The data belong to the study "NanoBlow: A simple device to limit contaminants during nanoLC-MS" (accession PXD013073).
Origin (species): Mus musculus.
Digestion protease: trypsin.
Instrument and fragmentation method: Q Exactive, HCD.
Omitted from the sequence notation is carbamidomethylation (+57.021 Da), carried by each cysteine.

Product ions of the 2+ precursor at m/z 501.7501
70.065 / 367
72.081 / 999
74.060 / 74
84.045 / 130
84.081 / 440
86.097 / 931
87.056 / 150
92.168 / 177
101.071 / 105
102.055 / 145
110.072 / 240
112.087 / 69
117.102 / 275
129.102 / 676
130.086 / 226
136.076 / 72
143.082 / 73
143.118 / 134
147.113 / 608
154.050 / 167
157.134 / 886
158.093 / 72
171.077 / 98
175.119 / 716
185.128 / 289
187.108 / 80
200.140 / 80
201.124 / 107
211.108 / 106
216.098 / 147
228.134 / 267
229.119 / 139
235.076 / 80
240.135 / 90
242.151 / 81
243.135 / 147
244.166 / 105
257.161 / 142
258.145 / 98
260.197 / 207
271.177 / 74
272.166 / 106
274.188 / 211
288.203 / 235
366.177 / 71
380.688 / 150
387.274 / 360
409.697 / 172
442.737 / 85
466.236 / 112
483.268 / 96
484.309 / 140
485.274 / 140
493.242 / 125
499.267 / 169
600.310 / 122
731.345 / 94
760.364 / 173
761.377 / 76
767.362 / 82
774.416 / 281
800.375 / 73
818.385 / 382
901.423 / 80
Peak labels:
74.060,imm. T
84.081,imm. K-NH3
86.097,imm. L/I
110.072,imm. H
129.102,y(1)-H2O
130.086,y(1)-NH3
147.113,y(1)
157.134,a(2)
185.128,b(2)
200.140,y(2)-H2O
201.124,y(2)-NH3
216.098,GSA internal
244.166,a(3)
272.166,b(3)
366.177,y(7)++
409.697,y(8)++
466.236,y(9)++
493.242,p-NH3++
499.267,y(5)
600.310,y(6)
731.345,y(7)
767.362,b(8)-H2O
800.375,y(8)-H2O
818.385,y(8)
Proposed peptide: ALSMTHGSAK
Probability correct: 90%
Molecular formula: C41H71N13O14S
Theoretical neutral mass: 1001.4964 Da
Matched intensity: 46%
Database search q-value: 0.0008
Protein: Sodium-dependent phosphate transporter 2 (Slc20a2, Q80UP8)
Position in protein: 314-323
Species: Mus musculus